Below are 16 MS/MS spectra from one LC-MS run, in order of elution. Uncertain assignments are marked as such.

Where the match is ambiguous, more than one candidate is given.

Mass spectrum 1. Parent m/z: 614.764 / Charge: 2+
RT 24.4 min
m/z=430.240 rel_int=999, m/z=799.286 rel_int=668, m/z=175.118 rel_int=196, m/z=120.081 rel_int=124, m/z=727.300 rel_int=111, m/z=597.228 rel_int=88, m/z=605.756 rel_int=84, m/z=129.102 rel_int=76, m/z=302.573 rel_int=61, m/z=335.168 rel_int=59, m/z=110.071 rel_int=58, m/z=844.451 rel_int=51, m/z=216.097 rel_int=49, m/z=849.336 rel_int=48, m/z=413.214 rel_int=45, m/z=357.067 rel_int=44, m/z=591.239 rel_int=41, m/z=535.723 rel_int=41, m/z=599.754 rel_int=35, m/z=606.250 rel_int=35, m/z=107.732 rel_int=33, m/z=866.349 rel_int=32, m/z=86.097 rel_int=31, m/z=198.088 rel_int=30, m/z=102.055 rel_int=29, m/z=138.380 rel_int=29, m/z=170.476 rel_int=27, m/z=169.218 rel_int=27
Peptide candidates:
1) ASGFPDSDPASR with a sodium ion in place of a proton (+21.982 Da); the site is not settled (highly likely)
Protein: Phosphatidylserine decarboxylase (ASPBRDRAFT_49221, A0A1L9U396)
Residues: 394-405
Labelled peaks:
y4 430.240
b8 799.286
y1 175.118
imm F 120.081
b6 597.228
p-H2O 2+ 605.756
b3 216.097
y8-NH3 849.336
y4-NH3 413.214
y10 2+ 535.723
p-NH3 2+ 606.250
y8 866.349
b3-H2O 198.088

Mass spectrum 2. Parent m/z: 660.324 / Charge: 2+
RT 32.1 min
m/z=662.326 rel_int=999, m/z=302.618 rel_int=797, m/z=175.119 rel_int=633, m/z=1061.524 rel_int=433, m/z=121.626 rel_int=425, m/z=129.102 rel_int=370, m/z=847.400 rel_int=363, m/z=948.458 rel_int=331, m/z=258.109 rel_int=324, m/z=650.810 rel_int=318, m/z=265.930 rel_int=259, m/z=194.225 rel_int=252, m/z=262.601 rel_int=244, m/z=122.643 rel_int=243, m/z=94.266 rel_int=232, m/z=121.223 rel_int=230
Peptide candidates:
1) QELTGQPFQDR with an M+1 precursor (almost certain)
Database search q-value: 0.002
Protein: Nuclear localization protein (ASPBRDRAFT_521529, A0A1L9UQ70)
Residues: 393-403
Labelled peaks:
y5 662.326
y1 175.119
y9 1061.524
y7 847.400
y8 948.458
b2 258.109
p-H2O 2+ 650.810

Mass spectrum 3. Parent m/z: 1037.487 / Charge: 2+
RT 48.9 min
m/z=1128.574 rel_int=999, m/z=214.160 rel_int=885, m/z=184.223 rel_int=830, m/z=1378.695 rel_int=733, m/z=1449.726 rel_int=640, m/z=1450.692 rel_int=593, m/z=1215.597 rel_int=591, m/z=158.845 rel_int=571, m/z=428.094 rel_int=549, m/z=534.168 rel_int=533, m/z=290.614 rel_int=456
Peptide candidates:
1) EYMSIAYSPTQNQGAASVR with an M+1 precursor (about even)
Labelled peaks:
y11 1128.574
y13 1378.695
y14 1449.726
y12 1215.597

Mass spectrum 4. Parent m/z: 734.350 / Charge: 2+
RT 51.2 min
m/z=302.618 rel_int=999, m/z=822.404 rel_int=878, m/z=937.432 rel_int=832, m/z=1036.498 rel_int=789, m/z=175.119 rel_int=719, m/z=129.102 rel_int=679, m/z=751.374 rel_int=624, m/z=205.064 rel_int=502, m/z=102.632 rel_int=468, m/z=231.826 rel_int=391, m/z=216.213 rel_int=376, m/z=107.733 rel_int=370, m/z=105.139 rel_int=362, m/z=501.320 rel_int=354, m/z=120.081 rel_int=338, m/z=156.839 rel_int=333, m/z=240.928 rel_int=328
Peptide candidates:
1) M(+15.99)GNIVDAN(+0.98)GTVFGR (more likely than not)
Labelled peaks:
y8 822.404
y9 937.432
y10 1036.498
y1 175.119
y7 751.374
b2 205.064
imm F 120.081

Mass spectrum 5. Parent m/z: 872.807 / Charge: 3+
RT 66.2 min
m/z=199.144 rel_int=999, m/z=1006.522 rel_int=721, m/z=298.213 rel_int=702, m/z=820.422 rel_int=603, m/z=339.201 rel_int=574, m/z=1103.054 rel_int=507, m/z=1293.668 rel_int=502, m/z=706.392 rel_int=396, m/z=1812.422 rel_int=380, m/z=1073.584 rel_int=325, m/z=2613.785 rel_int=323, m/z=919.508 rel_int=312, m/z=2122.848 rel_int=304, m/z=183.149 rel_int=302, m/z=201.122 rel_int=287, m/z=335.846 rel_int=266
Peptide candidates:
1) IENKDGLTPLQISTVSVNPVTAYR with an M+1 precursor (about even)
Labelled peaks:
y9 1006.522
y7 820.422
int(PLQ) 339.201
y12 1293.668
y6 706.392

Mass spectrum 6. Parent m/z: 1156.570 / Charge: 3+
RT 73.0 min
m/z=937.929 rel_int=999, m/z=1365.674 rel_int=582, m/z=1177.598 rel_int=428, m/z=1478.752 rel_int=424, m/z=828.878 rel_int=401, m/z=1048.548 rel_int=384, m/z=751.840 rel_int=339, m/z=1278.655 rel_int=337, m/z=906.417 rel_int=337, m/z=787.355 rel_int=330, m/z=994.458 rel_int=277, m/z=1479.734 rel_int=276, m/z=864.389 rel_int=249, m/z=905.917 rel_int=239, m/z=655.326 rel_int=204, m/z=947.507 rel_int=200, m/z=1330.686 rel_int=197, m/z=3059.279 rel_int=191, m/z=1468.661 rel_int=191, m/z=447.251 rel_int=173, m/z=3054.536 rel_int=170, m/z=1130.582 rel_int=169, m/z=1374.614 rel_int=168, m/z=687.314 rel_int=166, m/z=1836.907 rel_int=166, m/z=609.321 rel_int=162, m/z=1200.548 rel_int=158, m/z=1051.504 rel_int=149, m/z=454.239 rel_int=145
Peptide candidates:
1) LWTEFRQQYLISSGM(+15.99)MIAEYSRVDIEQR with an M+2 precursor (less likely)
2) LWTEFRQQYLISSGMM(+15.99)IAEYSRVDIEQR with an M+2 precursor (less likely)
Labelled peaks (top candidate):
b10 1365.674
b11 1478.752
b16 2+ 994.458

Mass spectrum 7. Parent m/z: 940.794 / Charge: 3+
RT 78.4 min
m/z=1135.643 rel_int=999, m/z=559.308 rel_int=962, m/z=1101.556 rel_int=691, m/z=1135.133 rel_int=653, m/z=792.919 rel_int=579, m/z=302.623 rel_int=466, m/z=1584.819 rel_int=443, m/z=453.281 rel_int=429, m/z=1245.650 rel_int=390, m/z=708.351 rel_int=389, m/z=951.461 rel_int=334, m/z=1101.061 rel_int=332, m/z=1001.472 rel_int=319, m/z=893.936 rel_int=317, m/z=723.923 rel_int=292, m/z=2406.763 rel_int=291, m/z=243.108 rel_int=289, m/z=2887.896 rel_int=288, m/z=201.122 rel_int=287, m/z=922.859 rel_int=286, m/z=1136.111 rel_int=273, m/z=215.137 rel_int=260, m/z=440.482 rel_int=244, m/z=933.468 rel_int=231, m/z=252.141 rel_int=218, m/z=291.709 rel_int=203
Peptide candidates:
1) NQM(+15.99)EVSLVDSDPEIAQIMEKEIQR with an M+2 precursor (highly likely)
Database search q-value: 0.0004
Protein: Serine hydroxymethyltransferase (ASPBRDRAFT_43425, A0A1L9UK25)
Residues: 12-35
Labelled peaks:
y19 2+ isotope 1101.556
y13 2+ 792.919
y13 1584.819
y10 1245.650
y16 2+ 951.461
y19 2+ 1101.061
y15 2+ 893.936
b2 243.108
y7 933.468

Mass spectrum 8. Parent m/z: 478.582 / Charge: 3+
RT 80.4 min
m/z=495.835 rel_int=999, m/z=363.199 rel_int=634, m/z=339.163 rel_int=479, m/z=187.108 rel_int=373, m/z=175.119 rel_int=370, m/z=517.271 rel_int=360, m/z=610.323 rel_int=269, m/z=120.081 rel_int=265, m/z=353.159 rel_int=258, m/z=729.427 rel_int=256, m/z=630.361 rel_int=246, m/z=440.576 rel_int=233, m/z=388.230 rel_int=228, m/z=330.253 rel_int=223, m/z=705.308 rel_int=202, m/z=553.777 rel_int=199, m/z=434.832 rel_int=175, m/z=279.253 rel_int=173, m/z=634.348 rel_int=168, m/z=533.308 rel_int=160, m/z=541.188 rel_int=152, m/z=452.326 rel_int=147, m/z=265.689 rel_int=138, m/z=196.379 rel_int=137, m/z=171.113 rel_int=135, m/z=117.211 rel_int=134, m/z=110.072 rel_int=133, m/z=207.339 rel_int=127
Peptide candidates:
1) DVILPEVLENVR and a calcium ion in place of two protons (+37.947 Da), position not fixed by the fragments (highly likely)
Protein: Uncharacterized protein (ASPBRDRAFT_119451, A0A1L9USW0)
Residues: 487-498
Labelled peaks:
a2 187.108
y1 175.119
y4 517.271
y10 2+ 610.323
y6 729.427
y5 630.361
y3 388.230
b6 705.308
y9 2+ 553.777

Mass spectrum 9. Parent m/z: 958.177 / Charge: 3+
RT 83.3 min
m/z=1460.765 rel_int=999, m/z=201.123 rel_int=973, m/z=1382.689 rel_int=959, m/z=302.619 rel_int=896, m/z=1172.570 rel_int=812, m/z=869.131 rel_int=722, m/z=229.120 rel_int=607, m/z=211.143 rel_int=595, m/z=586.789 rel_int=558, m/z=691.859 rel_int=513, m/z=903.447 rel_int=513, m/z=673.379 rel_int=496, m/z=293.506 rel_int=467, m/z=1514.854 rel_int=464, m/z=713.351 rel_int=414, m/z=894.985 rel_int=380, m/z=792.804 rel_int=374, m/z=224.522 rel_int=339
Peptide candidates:
1) DIEAGQVGVNVPIPVPLPM(+15.99)FSFTGNKK with an M+2 precursor (about even)
Labelled peaks:
a2 201.123
y12 1382.689
y10 1172.570
b2 229.120
int(PI) 211.143
y10 2+ 586.789
y12 2+ 691.859
b7 713.351
y16 2+ 894.985

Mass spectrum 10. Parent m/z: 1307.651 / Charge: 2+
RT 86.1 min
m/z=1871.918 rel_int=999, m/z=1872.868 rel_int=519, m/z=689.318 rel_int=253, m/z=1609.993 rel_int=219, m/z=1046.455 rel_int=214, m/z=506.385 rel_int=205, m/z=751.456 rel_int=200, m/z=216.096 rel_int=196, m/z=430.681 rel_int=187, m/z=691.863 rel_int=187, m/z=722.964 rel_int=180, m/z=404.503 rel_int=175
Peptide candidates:
1) SQLATQLPTWLAAWELDADEAQR with an M+1 precursor (about even)
Labelled peaks:
y16 1871.918
y6 689.318
y9 1046.455
b2 216.096

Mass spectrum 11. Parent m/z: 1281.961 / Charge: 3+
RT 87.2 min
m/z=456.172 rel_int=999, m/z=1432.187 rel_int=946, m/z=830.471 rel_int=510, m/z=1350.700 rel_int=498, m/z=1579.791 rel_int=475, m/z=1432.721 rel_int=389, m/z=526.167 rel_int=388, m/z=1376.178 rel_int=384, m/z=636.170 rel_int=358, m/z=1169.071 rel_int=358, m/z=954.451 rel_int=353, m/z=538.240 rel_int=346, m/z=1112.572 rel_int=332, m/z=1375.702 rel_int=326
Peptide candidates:
1) NDPENDPVVLWLN(+0.98)GGPGC(+57.02)SSLTGLFMELGPSSINKK (about even)
Labelled peaks:
b4 456.172
y8 830.471
y12 1350.700
y27 2+ 1432.721
y26 2+ 1376.178
y23 2+ 1169.071

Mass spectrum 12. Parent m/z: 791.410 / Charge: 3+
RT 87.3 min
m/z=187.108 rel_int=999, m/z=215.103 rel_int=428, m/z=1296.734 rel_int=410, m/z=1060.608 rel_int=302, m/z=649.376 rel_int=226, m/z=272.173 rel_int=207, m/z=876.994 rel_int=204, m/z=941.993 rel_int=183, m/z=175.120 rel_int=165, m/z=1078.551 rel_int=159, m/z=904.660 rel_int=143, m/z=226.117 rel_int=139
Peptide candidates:
1) DVSDAEASQAVHVLQLFLSSPR with an M+3 precursor (highly likely)
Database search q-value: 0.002
Protein: Coatomer subunit gamma (ASPBRDRAFT_54474, A0A1L9ULW1)
Residues: 296-317
Labelled peaks:
a2 187.108
b2 215.103
y11 1296.734
y9 1060.608
y2 272.173
y16 2+ 876.994
y1 175.120

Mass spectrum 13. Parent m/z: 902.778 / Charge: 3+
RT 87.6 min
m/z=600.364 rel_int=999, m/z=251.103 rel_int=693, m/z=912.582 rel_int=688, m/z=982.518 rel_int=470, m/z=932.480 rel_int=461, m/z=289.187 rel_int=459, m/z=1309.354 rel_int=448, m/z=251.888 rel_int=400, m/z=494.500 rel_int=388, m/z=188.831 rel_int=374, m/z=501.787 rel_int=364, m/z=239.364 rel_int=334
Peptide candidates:
1) DYWNYTFEDSMDLIAKLPTIAAK with an M+1 precursor (about even)
Labelled peaks:
y6 600.364
a2 251.103
y9 912.582
y18 2+ 982.518
y3 289.187

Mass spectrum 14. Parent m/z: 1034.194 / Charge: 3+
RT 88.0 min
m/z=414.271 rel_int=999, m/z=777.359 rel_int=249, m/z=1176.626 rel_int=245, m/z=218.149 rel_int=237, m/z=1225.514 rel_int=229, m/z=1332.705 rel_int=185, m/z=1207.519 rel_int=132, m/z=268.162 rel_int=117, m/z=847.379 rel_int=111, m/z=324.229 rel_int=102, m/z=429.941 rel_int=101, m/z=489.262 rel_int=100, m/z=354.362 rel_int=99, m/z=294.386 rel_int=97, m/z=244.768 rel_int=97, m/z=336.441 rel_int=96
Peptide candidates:
1) QYSPMAVSDM(+15.99)VPLIFAGVNGYLDSIPVAK with an M+2 precursor (about even)
2) QYSPM(+15.99)AVSDMVPLIFAGVNGYLDSIPVAK with an M+2 precursor (less likely)
Labelled peaks (top candidate):
y4 414.271
b7 777.359
y11 1176.626
y2 218.149
b11 1225.514
y13 1332.705
b11-H2O 1207.519
int(PLI) 324.229

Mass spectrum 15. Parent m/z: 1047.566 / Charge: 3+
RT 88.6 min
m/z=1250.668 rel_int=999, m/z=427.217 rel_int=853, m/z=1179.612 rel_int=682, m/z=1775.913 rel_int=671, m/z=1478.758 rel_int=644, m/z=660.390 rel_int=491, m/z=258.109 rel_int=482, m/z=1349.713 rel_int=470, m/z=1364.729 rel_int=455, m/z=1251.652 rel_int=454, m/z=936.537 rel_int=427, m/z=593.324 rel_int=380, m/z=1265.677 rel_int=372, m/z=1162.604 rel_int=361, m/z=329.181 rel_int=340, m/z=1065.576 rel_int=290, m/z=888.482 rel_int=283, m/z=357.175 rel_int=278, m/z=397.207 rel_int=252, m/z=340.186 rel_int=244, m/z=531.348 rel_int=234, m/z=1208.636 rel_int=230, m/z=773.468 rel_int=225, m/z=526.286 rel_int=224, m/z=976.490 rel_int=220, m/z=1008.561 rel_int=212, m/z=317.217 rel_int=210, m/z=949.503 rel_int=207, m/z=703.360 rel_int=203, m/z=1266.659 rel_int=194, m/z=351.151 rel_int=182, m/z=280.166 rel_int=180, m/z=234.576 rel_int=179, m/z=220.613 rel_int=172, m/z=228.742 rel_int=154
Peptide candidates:
1) AEGVPIEGLTIGAGVPSIEVANEYIETLGIK with an M+1 precursor (almost certain)
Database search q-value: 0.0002
Protein: Fatty acid synthase subunit beta (ASPBRDRAFT_194025, A0A1L9UV02)
Residues: 682-712
Labelled peaks:
y11 1250.668
int(PSIE) 427.217
y10 1179.612
y16 1775.913
y13 1478.758
y6 660.390
b3 258.109
y12 1349.713
b15 1364.729
y8 936.537
b14 1265.677
y10-NH3 1162.604
a4 329.181
y9 1065.576
y16 2+ 888.482
b4 357.175
int(PIEG) 397.207
int(PIE) 340.186
y5 531.348
b13 1208.636
y7 773.468
int(PSIEV) 526.286
y3 317.217
b10-H2O 949.503

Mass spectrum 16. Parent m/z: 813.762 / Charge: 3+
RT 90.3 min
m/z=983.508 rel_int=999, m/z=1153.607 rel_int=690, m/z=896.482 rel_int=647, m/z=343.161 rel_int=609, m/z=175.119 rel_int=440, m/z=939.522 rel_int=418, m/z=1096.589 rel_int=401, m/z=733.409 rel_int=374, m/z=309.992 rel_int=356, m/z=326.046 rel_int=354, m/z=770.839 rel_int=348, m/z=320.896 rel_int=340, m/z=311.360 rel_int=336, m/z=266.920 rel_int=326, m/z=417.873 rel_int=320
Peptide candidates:
1) GTTTPATVDVWAAALSYSLSALSR with an M+1 precursor (about even)
Labelled peaks:
y9 983.508
y8 896.482
b4-H2O 343.161
y1 175.119
y10 1096.589
y7 733.409

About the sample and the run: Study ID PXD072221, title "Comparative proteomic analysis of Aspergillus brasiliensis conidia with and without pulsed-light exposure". Sample source (organism): Aspergillus brasiliensis CBS 101740. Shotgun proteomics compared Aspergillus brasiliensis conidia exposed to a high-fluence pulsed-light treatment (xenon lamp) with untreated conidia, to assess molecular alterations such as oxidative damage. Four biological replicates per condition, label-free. Proteins briefly migrated in SDS-PAGE, excised as a single band, cysteines alkylated, trypsin digested; label-free LC-MS/MS on a Q Exactive HF. Recorded for this sample: strain: CBS 101740; material: conidia; treatment: pulsed light; dose: 1.24 J/cm2. enzyme=trypsin. Acquired on Q Exactive HF.